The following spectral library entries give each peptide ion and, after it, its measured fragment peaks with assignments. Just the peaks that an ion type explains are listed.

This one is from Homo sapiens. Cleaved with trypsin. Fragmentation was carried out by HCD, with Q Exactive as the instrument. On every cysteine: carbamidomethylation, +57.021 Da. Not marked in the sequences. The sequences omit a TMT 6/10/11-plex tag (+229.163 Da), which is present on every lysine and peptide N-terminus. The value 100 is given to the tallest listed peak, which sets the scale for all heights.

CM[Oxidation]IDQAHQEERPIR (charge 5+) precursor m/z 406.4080
158.092 16 y1-NH3
175.119 57 y1
230.170 100 cleaved tag
271.182 17 y4(2+)
288.203 6 y2
335.703 26 y5(2+)
355.525 6 y8(3+)
362.205 51 a1
385.256 37 y3
390.201 60 b1
400.224 15 y6(2+)
464.254 41 y7(2+)
532.782 20 y8(2+)
533.283 22 y8(2+) isotope
568.302 19 y9(2+)
623.818 5 y10-NH3(2+)
653.371 9 y5-NH3
701.348 16 b4-CH4SO
900.450 5 b6-CH4SO
910.476 4 y7-NH3
Confidence: 90%

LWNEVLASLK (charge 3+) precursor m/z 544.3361
157.134 5 internal LA-CO
185.129 2 internal LA
230.170 34 cleaved tag
315.259 9 a1
343.255 33 b1
359.252 1 y1-NH3
376.276 64 y1
489.361 22 y2
501.341 2 a2
529.333 22 b2
558.381 2 y3-H2O
576.393 45 y3
615.384 6 a3
629.420 5 y4-H2O
643.377 41 b3
647.430 37 y4
742.503 2 y5-H2O
744.426 27 a4
760.515 16 y5
772.420 100 b4
843.495 6 a5
871.489 39 b5
984.574 5 b6
1124.632 2 b8-H2O
Confidence: 99%